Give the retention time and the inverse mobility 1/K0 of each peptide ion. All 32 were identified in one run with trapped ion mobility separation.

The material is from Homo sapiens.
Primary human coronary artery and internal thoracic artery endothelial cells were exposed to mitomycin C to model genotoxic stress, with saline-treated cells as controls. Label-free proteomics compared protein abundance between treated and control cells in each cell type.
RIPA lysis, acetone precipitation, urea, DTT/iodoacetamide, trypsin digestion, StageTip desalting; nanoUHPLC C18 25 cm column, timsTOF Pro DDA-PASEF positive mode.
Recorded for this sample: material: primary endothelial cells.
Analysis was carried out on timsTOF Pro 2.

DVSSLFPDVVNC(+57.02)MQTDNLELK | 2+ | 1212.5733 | 59.7 min | 1.274
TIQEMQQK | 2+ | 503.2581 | 8.2 min | 0.836
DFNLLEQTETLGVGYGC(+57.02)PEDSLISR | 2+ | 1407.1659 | 59.8 min | 1.357
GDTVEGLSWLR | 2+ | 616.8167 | 44.2 min | 0.915
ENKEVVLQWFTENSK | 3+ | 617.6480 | 44.5 min | 0.836
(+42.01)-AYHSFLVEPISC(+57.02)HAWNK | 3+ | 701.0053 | 46.5 min | 0.924
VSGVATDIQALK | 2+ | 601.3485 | 28.1 min | 0.931
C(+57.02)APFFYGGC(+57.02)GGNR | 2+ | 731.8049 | 28.1 min | 0.982
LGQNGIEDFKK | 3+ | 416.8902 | 15.3 min | 0.732
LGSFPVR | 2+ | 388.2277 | 21.1 min | 0.720
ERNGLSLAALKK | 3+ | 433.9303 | 18.5 min | 0.768
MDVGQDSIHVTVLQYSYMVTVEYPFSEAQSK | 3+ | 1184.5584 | 60.0 min | 1.147
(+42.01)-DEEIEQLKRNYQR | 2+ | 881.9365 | 22.3 min | 1.101
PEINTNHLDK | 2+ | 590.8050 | 10.3 min | 0.904
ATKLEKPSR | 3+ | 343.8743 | 5.9 min | 0.711
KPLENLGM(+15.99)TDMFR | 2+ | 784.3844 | 29.3 min | 1.025
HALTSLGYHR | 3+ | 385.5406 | 11.5 min | 0.736
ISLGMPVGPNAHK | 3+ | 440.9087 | 27.8 min | 0.733
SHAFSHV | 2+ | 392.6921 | 7.8 min | 0.771
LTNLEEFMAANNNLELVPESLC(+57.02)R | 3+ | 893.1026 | 60.0 min | 1.010
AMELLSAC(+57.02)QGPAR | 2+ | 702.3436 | 27.7 min | 0.987
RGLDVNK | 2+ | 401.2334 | 7.1 min | 0.763
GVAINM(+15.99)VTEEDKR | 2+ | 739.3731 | 13.9 min | 1.038
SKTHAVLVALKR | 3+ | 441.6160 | 11.8 min | 0.783
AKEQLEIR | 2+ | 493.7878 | 10.8 min | 0.870
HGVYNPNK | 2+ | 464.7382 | 6.1 min | 0.839
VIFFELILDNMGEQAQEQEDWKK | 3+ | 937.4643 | 62.3 min | 1.140
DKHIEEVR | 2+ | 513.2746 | 6.5 min | 0.855
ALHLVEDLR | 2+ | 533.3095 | 26.2 min | 0.894
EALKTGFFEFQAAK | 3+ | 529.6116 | 39.4 min | 0.857
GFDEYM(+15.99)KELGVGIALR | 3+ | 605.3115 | 44.5 min | 0.879
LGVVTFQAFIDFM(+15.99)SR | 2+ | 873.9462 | 60.9 min | 1.105